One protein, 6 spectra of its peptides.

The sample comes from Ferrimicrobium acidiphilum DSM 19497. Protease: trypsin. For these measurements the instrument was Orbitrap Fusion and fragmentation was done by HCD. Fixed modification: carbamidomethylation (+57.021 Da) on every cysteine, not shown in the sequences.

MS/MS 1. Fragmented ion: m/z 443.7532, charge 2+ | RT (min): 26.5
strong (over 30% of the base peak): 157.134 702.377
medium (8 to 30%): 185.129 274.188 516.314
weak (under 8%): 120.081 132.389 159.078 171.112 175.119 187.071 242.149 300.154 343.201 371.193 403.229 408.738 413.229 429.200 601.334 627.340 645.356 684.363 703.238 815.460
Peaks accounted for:
175.119 y1 +R
274.188 y2 +V
403.229 y3 +E
516.314 y4 +I
645.356 y5 +E
702.377 y6 +G
815.460 y7 +L
185.129 b2 +AL
242.149 b3 +G
371.193 b4 +E
627.340 y5-18
684.363 y6-18
157.134 a2
159.078 GE-28 internal
171.112 LG internal
187.071 GE internal
300.154 LGE internal
429.200 GEIE internal
Interpretation: ALGEIEVR - near certain, 99%

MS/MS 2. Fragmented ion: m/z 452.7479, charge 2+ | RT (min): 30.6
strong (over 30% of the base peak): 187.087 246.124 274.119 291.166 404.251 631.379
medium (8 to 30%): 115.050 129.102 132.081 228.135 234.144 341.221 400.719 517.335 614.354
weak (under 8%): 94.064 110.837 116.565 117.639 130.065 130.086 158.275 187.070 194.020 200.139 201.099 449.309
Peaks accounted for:
234.144 y2 +SK
291.166 y3 +G
404.251 y4 +L
517.335 y5 +I
631.379 y6 +N
274.119 b2 +SW
129.102 y1-18
130.086 y1-17
614.354 y6-17
400.719 y7-17(2+)
246.124 a2
200.139 NI-28 internal
228.135 NI internal
341.221 NIL internal
Interpretation: SWNILGSK - near certain, 99%

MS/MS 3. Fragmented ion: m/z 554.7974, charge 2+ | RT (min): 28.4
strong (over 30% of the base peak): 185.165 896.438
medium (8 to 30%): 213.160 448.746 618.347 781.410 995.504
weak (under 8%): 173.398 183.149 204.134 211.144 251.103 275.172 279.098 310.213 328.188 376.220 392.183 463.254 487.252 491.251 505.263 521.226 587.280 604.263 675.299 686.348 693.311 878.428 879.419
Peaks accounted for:
204.134 y2 +GK
275.172 y3 +A
376.220 y4 +T
505.263 y5 +E
618.347 y6 +L
781.410 y7 +Y
896.438 y8 +D
995.504 y9 +V
213.160 b2 +LV
328.188 b3 +D
491.251 b4 +Y
487.252 y5-18
878.428 y8-18
879.419 y8-17
185.165 a2
463.254 a4
251.103 DY-28 internal
279.098 DY internal
392.183 DYL internal
521.226 DYLE internal
Interpretation: LVDYLETAGK - near certain, 99%

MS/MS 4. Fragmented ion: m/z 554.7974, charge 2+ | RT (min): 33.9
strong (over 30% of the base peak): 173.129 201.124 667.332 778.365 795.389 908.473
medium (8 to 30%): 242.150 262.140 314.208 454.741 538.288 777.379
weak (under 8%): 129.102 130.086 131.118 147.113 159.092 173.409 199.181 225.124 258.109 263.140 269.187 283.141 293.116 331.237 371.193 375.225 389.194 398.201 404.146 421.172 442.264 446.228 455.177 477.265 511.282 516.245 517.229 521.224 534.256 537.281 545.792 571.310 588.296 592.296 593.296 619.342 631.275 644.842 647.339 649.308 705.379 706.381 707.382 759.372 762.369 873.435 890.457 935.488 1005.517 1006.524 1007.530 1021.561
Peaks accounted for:
147.113 y1 +K
262.140 y2 +D
375.225 y3 +L
538.288 y4 +Y
667.332 y5 +E
795.389 y6 +Q
398.201 y6(2+)
908.473 y7 +I
454.741 y7(2+)
1021.561 y8 +L
511.282 y8(2+)
201.124 b2 +SL
314.208 b3 +I
442.264 b4 +Q
571.310 b5 +E
129.102 y1-18
130.086 y1-17
777.379 y6-18
778.365 y6-17
389.194 y6-18(2+)
890.457 y7-18
446.228 y7-17(2+)
173.129 a2
545.792 prec-18(2+)
242.150 IQ internal
258.109 QE internal
293.116 EY internal
371.193 IQE internal
421.172 QEY internal
521.224 EYLD internal
534.256 IQEY internal
Interpretation: SLIQEYLDK - near certain, 99%

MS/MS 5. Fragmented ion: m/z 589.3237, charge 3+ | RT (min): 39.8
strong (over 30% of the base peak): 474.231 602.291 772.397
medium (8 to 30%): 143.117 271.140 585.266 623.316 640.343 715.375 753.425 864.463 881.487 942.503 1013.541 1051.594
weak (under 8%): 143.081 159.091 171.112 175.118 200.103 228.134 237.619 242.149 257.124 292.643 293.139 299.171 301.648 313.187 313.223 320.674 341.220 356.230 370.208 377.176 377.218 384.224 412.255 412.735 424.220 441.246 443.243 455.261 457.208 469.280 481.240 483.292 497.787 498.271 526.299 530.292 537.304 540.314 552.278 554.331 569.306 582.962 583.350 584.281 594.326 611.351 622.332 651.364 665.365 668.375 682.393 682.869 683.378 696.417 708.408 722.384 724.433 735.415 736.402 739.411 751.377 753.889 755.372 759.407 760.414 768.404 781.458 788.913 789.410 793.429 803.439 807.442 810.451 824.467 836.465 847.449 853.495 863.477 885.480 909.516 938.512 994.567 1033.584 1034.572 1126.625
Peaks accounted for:
175.118 y1 +R
377.176 y3 +SD
474.231 y4 +P
237.619 y4(2+)
602.291 y5 +Q
301.648 y5(2+)
715.375 y6 +I
772.397 y7 +G
885.480 y8 +I
443.243 y8(2+)
942.503 y9 +G
1013.541 y10 +A
1126.625 y11 +L
143.081 b2 +AA
271.140 b3 +Q
384.224 b4 +L
455.261 b5 +A
569.306 b6 +N
640.343 b7 +A
753.425 b8 +L
824.467 b9 +A
881.487 b10 +G
994.567 b11 +I
1051.594 b12 +G
457.208 y4-17
584.281 y5-18
585.266 y5-17
292.643 y5-18(2+)
293.139 y5-17(2+)
755.372 y7-17
498.271 y10-18(2+)
682.869 y14-18(2+)
739.411 y15-18(2+)
803.439 y16-18(2+)
552.278 b6-17
622.332 b7-18
623.316 b7-17
735.415 b8-18
736.402 b8-17
807.442 b9-17
863.477 b10-18
864.463 b10-17
1033.584 b12-18
1034.572 b12-17
356.230 a4
853.495 a10
143.117 GI-28 internal
171.112 GI internal
200.103 AQ internal
228.134 GIG internal
242.149 QL internal
257.124 ANA internal
299.171 LAN internal
313.187 AQL internal
341.220 GIGI internal
370.208 LANA internal
412.255 IGIQ internal
Interpretation: AAQLANALAGIGIQPSDR - near certain, 99%

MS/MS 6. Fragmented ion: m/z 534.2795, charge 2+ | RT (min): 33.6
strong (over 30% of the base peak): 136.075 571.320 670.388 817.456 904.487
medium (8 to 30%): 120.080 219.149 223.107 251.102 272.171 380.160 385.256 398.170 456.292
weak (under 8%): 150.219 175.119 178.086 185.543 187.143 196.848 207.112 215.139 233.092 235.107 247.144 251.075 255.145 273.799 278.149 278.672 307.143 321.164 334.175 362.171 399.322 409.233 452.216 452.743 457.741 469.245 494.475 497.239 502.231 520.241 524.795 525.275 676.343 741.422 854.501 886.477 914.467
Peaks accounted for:
175.119 y1 +R
272.171 y2 +P
385.256 y3 +I
456.292 y4 +A
571.320 y5 +D
670.388 y6 +V
817.456 y7 +F
409.233 y7(2+)
904.487 y8 +S
452.743 y8(2+)
251.102 b2 +YS
398.170 b3 +F
497.239 b4 +V
255.145 y2-17
886.477 y8-18
233.092 b2-18
380.160 b3-18
223.107 a2
469.245 a4
525.275 prec-18(2+)
207.112 SF-28 internal
219.149 FV-28 internal
235.107 SF internal
247.144 FV internal
334.175 SFV internal
362.171 FVD internal
120.080 imm(F)
136.075 imm(Y)
Interpretation: YSFVDAIPR - near certain, 99%

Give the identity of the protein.
Long-chain-fatty-acid--CoA ligase (FEAC_23600, A0A0D8FRX7).

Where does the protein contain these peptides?
AAQLANALAGIGIQPSDR (50-67), SWNILGSK (222-229), SLIQEYLDK (319-327), LVDYLETAGK (359-368), ALGEIEVR (391-398), YSFVDAIPR (517-525).

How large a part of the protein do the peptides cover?
Sequence coverage is 11% (62 of 557 residues).